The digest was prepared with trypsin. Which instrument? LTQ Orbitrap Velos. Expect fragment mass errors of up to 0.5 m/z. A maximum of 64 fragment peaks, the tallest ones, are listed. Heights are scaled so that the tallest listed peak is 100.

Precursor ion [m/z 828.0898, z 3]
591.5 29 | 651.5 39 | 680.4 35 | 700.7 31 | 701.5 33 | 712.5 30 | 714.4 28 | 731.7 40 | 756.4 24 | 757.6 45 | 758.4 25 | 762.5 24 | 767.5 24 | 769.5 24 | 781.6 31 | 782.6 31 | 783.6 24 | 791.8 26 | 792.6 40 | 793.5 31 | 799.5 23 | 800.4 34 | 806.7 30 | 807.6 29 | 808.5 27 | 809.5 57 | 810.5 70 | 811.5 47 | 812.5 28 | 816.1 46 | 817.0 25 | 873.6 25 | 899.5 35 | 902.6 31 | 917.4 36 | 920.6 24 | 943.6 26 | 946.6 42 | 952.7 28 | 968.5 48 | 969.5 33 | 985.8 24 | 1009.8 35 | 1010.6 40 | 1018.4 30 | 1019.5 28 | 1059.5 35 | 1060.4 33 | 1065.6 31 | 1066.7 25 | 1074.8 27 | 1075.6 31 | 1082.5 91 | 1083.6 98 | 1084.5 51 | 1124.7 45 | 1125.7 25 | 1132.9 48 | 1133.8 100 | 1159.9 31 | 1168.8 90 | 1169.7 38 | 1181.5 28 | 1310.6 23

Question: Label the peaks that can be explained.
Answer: 680.4 y6; 808.5 y7 +Q; 968.5 y8 +C[+57.0215]; 1082.5 y9 +N; 1181.5 y10 +V; 591.5 y10 2+; 1310.6 y11 +E; 712.5 y12 2+ +L; 799.5 b8; 946.6 b9 +F; 651.5 b12 2+ +ILE; 952.7 b17 2+; 1083.6 b19 2+ +DF; 1168.8 b21 2+ +VA; 943.6 b17-H2O 2+; 1074.8 b19-H2O 2+; 969.5 y8 isotope

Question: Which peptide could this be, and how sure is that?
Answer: TKIDGNVAFILEVNC[+57.0215]QTDFVAK
Reliability: almost certain, 99%

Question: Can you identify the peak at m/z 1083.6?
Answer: The identity of the m/z 1083.6 peak is b19 2+: the first 19 residues (TKIDGNVAFILEVNCQTDF), charge 2+.

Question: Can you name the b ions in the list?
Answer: b8, b9, b12, b17, b19 and b21.

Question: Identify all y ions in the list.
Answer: y6, y7, y8, y9, y10, y11 and y12.

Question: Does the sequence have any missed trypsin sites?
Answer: No cut occurred after K2, so the count is 1.